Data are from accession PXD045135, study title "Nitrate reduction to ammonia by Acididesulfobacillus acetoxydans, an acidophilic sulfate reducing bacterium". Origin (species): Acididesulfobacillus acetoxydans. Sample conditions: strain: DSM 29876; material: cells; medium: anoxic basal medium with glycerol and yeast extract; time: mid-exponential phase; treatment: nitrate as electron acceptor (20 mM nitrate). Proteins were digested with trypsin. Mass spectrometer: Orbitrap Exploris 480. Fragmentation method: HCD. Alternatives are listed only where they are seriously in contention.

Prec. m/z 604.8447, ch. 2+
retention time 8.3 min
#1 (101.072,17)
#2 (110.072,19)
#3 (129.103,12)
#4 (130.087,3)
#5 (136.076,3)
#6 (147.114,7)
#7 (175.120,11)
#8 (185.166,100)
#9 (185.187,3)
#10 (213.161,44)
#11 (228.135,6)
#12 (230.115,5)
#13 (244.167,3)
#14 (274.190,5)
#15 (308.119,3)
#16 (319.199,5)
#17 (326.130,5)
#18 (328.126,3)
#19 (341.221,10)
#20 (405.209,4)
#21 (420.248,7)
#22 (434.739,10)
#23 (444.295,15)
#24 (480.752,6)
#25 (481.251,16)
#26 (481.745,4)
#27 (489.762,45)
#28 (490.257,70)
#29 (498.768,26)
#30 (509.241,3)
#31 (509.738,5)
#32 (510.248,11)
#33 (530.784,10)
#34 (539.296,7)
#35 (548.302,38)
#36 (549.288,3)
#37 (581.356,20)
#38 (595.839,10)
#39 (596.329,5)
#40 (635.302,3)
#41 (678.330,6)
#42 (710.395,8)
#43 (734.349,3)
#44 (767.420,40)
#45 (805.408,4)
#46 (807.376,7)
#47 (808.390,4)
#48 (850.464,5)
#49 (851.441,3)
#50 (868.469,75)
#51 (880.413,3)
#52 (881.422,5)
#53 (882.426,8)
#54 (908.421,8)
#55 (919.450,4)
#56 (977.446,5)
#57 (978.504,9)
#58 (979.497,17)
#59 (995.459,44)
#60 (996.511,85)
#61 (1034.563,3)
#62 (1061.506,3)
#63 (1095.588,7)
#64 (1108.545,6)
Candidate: IVQTGEHGIVR
Assignment confidence: 0.99
PTMs: none
Molecular formula: C52H89N17O16
Backbone bonds with an ion: 9 of 10
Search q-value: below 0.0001
Organism: Acididesulfobacillus acetoxydans
Residues the ladder does not order: G8-I9
Explained peaks: Q immonium (101.072), H immonium (110.072), y1+ (175.120), a2+ (185.166), b2+ (213.161), internal-VQ (228.135), internal-QT (230.115), y2+ (274.190), b3+ (341.221), y8++ (434.739), y4+ (444.295), y9-H2O++ (489.762), y9-NH3++ (490.257), y9++ (498.768), y10-H2O++ (539.296), y10++ (548.302), y5+ (581.356), precursor-H2O++ (595.839), precursor-NH3++ (596.329), y6+ (710.395), y7+ (767.420), y8-H2O+ (850.464), y8-NH3+ (851.441), y8+ (868.469), y9-NH3+ (979.497), b10+ (1034.563), y10+ (1095.588)